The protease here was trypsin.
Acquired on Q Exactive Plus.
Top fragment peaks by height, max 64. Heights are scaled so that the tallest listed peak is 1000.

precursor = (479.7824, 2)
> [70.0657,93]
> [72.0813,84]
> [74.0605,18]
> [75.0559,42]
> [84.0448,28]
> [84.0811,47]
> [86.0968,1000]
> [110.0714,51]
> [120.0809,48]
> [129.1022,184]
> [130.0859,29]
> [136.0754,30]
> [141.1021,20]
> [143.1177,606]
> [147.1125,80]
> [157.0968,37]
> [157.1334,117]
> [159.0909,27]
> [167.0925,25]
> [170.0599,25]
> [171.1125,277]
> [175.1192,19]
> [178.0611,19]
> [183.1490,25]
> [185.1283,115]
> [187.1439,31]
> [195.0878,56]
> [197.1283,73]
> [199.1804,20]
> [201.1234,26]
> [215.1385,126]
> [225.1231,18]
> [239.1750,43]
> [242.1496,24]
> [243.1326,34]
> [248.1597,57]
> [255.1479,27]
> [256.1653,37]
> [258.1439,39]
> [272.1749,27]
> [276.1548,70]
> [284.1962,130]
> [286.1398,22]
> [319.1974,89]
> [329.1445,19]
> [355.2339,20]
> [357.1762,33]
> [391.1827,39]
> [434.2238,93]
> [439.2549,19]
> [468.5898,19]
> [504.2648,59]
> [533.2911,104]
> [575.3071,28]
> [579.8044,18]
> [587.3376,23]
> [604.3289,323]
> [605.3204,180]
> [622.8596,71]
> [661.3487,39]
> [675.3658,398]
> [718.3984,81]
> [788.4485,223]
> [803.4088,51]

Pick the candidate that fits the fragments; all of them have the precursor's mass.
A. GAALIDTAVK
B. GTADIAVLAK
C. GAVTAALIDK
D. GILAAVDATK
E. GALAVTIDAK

Choose D, GILAAVDATK.

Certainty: almost certain
Marked peaks:
72.0813 → immonium V
74.0605 → immonium T
84.0811 → immonium K-17
86.0968 → immonium L/I
129.1022 → y1-18
130.0859 → y1-17
143.1177 → a2
147.1125 → y1
157.1334 → internal-LA-28
171.1125 → b2
185.1283 → internal-LA
242.1496 → internal-AAV
248.1597 → y2
256.1653 → internal-LAA
258.1439 → y5-18^2
284.1962 → b3
286.1398 → internal-AVD
319.1974 → y3
355.2339 → b4
357.1762 → internal-AAVD
434.2238 → y4
533.2911 → y5
604.3289 → y6
675.3658 → y7
788.4485 → y8